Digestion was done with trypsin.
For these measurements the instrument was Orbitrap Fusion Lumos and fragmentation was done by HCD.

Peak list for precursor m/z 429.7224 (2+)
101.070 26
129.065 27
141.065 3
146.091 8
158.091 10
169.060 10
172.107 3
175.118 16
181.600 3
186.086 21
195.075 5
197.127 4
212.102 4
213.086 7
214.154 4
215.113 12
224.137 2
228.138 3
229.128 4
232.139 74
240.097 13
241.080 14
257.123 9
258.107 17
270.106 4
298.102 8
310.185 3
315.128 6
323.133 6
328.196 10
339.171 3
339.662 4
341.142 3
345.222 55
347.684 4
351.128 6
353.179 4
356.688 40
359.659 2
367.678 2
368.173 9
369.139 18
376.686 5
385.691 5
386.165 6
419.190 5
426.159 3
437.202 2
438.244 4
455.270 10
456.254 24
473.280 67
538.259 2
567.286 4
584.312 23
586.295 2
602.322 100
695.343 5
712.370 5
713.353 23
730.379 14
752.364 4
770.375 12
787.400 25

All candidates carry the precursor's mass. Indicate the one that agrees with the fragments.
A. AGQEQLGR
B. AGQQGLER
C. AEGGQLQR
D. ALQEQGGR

Option A, AGQEQLGR. The counts of b and y ions that match are 10 for A, 6 for B, 4 for C and 3 for D.

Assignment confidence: firm, 99%
Explained peaks: 101.070 (a2) | 129.065 (b2) | 158.091 (y1-NH3) | 175.118 (y1) | 186.086 (internal-GQ) | 215.113 (y2-NH3) | 229.128 (a3) | 232.139 (y2) | 240.097 (b3-NH3) | 257.123 (b3) | 258.107 (internal-QE) | 315.128 (internal-GQE) | 328.196 (y3-NH3) | 345.222 (y3) | 356.688 (y6-H2O^2) | 369.139 (b4-NH3) | 385.691 (y7-NH3^2) | 386.165 (b4) | 455.270 (y4-H2O) | 456.254 (y4-NH3) | 473.280 (y4) | 584.312 (y5-H2O) | 602.322 (y5) | 712.370 (y6-H2O) | 713.353 (y6-NH3) | 730.379 (y6) | 770.375 (y7-NH3) | 787.400 (y7)